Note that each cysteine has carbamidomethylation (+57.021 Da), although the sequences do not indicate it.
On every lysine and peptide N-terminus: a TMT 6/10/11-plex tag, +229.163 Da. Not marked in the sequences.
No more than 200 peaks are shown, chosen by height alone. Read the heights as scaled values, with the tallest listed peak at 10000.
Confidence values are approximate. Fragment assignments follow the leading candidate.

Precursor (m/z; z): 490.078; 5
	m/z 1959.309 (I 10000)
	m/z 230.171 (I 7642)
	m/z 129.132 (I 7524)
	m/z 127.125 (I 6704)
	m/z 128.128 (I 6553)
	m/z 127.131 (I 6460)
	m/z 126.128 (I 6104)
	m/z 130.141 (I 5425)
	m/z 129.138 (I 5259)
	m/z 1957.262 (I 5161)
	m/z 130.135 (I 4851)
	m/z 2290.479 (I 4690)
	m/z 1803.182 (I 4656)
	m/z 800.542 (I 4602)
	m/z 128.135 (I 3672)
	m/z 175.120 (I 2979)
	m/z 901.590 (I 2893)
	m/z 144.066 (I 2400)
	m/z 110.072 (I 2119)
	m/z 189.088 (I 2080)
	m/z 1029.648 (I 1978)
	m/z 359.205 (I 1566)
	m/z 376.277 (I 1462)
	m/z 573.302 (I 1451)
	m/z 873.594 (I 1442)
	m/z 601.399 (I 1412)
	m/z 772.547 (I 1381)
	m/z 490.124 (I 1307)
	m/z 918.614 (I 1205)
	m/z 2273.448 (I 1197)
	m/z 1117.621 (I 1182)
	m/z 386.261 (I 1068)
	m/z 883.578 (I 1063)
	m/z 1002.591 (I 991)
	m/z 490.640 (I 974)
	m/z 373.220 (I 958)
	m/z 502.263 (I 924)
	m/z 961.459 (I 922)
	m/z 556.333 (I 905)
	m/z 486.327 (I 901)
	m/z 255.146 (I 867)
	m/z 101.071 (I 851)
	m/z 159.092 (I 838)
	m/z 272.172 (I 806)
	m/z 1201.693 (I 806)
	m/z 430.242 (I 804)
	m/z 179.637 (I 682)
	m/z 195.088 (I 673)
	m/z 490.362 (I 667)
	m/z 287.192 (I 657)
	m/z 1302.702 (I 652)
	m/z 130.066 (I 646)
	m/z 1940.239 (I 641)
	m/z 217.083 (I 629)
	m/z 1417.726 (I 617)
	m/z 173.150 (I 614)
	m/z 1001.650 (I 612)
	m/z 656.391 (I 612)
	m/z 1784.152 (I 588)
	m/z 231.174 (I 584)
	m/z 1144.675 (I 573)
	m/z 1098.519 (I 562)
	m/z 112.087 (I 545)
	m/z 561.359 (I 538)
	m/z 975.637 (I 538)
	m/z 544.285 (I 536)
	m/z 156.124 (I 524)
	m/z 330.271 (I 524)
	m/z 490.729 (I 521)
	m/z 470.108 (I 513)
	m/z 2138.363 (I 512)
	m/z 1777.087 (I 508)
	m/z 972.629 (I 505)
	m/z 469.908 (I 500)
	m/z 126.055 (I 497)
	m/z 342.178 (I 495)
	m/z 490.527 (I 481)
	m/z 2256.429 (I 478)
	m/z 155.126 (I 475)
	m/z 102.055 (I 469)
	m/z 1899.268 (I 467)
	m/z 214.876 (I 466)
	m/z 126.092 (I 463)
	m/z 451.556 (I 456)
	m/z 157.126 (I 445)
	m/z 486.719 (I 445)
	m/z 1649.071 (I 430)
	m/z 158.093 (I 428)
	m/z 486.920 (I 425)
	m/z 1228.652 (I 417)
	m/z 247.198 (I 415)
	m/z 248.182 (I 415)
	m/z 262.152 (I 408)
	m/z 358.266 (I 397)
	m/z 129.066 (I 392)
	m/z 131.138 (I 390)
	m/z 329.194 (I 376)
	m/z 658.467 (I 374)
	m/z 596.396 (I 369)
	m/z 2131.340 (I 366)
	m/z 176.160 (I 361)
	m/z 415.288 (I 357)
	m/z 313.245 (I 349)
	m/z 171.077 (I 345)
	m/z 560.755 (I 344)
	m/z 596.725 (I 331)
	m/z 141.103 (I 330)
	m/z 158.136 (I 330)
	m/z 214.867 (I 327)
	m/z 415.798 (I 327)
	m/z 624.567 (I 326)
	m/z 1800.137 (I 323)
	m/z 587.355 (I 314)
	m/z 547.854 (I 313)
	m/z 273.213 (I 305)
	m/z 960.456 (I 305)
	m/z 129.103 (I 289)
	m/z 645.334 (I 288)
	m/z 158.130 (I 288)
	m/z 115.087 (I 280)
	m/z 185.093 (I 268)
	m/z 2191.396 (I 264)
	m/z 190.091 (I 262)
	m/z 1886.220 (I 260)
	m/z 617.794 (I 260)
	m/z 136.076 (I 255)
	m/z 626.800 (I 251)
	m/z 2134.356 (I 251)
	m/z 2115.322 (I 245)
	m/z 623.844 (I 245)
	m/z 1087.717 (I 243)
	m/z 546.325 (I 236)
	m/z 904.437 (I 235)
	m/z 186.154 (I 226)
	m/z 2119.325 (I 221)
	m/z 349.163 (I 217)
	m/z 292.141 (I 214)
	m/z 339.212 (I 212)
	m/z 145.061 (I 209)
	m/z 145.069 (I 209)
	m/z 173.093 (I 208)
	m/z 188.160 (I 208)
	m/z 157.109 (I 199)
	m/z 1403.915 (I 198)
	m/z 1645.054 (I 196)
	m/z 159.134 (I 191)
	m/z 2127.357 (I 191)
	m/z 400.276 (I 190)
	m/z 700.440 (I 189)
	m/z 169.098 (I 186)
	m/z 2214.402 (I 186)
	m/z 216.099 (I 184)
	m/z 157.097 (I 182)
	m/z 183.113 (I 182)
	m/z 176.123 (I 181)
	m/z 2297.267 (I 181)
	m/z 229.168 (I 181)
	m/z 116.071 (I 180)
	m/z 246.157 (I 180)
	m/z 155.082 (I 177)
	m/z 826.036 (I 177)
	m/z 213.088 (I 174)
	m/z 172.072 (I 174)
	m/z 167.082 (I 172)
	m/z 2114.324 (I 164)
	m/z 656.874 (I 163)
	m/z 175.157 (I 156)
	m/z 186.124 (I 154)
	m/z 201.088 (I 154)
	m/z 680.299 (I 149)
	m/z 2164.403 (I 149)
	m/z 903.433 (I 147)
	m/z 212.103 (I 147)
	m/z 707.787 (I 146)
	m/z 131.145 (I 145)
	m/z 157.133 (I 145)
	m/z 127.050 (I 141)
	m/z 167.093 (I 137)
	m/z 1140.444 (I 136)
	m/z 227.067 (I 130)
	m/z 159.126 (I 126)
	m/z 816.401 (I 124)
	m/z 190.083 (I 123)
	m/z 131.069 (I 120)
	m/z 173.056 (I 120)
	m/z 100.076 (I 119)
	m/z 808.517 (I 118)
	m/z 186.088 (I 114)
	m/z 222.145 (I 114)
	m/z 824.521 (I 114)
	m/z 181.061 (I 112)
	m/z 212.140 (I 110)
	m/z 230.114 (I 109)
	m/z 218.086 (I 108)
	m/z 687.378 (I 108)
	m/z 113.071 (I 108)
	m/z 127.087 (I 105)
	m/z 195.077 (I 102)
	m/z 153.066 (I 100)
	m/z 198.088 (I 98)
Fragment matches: 175.120 is y1 +R; 262.152 is y2 +S; 359.205 is y3 +P; 430.242 is y4 +A; 544.285 is y5 +N; 645.334 is y6 +T; 1002.591 is y7 +K; 1117.621 is y8 +D; 1302.702 is y10 +GQ; 1417.726 is y11 +N(+0.98); 287.192 is b1 +G; 386.261 is b2 +V; 800.542 is b4 +GK; 901.590 is b5 +T; 1029.648 is b6 +Q; 1144.675 is b7 +N(+0.98); 1201.693 is b8 +G; 157.109 is y1-18; 158.093 is y1-17; 342.178 is y3-17; 1228.652 is y9-17; 883.578 is b5-18; 656.874 is b9-17^2+; 358.266 is a2; 415.288 is a3; 772.547 is a4; 873.594 is a5; 1001.650 is a6; 101.071 is imm Q; 112.087 is imm R-17; 230.171 is cleaved tag; 126.128 is reporter ion; 127.125 is reporter ion; 127.131 is reporter ion; 128.128 is reporter ion; 128.135 is reporter ion; 129.132 is reporter ion; 129.138 is reporter ion; 130.135 is reporter ion; 130.141 is reporter ion; 131.138 is reporter ion; 131.145 is reporter ion; 176.123 is y1 M+1; 231.174 is cleaved tag M+1
Call: GVGKTQN(+0.98)GQDKTNAPSR [99%]
Modifications: deamidation on N7 | Chemical formula: C94[13C]12H179N28[15N]3O34 | Theoretical neutral mass: 2445.3544 Da | Matched intensity: 52% | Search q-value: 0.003 | Protein match: Activity-dependent neuroprotector homeobox protein (ADNP, Q9H2P0) | Residues: 689-705 | Protein's organism: Homo sapiens | Order not fixed by the main ion series: G3-K4

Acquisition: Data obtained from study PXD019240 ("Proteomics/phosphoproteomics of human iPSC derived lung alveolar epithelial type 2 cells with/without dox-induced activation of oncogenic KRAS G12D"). Sample species: Homo sapiens. Experimental condition: strain: iPSC line with NKX2-1 GFP and SFTPC tdTomato reporters; material: iPSC-derived alveolar epithelial type 2 cells; genotype: doxycycline-inducible KRAS G12D in AAVS1; extract: whole proteome; tmt mix: doxycycline vs vehicle. Protein cleavage by trypsin. Spectrometer: Q Exactive HF-X. The peak lists were processed by MaxQuant, which moves fragments of known charge to their 1+ m/z.